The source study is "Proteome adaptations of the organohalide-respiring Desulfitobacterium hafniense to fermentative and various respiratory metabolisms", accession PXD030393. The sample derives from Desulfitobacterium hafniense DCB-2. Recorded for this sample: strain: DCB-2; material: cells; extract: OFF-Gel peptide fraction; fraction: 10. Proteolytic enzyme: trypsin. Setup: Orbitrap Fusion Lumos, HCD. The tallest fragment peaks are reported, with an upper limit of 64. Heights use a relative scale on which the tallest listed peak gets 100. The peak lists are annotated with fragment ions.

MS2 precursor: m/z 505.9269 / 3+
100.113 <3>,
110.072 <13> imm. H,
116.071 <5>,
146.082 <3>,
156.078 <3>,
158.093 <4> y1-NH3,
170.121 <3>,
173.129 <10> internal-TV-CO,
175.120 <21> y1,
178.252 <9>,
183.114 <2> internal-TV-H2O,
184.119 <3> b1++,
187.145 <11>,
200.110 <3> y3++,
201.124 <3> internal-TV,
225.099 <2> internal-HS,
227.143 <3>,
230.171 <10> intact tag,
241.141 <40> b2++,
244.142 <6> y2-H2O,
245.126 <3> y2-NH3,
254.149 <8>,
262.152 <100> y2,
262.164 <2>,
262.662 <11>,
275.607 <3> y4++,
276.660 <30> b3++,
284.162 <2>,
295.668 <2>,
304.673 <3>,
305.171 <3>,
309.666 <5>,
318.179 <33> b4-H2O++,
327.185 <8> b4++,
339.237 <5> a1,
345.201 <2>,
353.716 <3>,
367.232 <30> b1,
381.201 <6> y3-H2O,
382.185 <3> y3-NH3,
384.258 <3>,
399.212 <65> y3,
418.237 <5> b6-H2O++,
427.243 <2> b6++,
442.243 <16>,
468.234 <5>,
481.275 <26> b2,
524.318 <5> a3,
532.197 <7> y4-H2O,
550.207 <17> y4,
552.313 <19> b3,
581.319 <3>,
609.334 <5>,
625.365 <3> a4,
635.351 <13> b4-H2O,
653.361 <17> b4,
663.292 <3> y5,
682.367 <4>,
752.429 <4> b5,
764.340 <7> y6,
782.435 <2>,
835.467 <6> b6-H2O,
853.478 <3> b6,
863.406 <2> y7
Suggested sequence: (+229.16)-HNATVTIC(+47.98)HSR (prob. 0.90)
Modified residues: a TMT 6/10/11-plex tag on the N-terminus and trioxidation on C8 | Chemical formula: C58[13C]4H103N20[15N]O21S | Calculated mass: 1514.7463 Da | Error: +8.3 ppm | Matched intensity: 82% | Protein: Bifunctional protein FolD 2 (folD2, Q24UZ7) | Residues: 180-190 | Precursor neutral mass: 1514.759 Da | Order taken from the database: none